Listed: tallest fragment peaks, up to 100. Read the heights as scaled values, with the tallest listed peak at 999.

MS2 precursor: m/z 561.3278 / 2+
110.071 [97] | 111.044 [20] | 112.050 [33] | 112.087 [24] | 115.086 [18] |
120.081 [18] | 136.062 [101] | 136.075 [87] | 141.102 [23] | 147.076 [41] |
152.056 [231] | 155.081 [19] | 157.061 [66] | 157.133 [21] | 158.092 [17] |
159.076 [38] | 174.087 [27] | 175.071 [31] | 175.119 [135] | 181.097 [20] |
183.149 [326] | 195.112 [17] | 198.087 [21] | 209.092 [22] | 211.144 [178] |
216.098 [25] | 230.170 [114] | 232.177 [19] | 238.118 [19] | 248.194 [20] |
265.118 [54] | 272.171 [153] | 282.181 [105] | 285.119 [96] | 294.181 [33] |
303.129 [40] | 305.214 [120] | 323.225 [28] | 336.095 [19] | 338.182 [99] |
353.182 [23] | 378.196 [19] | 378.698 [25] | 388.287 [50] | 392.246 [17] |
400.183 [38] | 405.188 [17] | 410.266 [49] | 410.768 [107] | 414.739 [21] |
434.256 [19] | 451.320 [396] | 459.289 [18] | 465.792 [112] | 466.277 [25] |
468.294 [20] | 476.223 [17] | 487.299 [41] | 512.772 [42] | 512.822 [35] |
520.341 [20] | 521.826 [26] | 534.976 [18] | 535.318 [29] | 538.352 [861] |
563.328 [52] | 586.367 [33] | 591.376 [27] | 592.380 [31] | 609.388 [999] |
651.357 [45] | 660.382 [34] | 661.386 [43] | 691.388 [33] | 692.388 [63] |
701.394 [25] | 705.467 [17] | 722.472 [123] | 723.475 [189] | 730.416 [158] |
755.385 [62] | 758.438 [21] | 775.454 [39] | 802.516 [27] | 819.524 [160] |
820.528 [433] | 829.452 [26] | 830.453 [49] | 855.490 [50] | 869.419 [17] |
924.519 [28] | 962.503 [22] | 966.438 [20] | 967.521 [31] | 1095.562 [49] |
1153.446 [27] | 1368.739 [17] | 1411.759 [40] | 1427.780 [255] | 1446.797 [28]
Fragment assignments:
ion	m/z
y1 +K[TMTpro]	451.320
y2 +S	538.352
y3 +A	609.388
y4 +L	722.472
y5 +P	819.524
y5++	410.266
b2 +SS	175.071
b3 +Q	303.129
b4 +P	400.183
y2-H2O	520.341
y3-H2O	591.376
b2-H2O	157.061
b3-H2O	285.119
a2	147.076
int(PLA)	282.181
whole tag	305.214
Suggested sequence: SSQPLASK[TMTpro] (very high, 99%)
Error: -0.2 ppm | Share of listed intensity explained: 40% | Bonds covered: 6 of 7 | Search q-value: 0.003 | Residues the ladder does not order: none

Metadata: organism=Mus musculus. Conditions of this sample: material: chondrocytes; extract: phosphopeptide enriched (Fe-NTA); fraction: 07. The sample was digested using trypsin. Spectra were acquired on Orbitrap Fusion Lumos.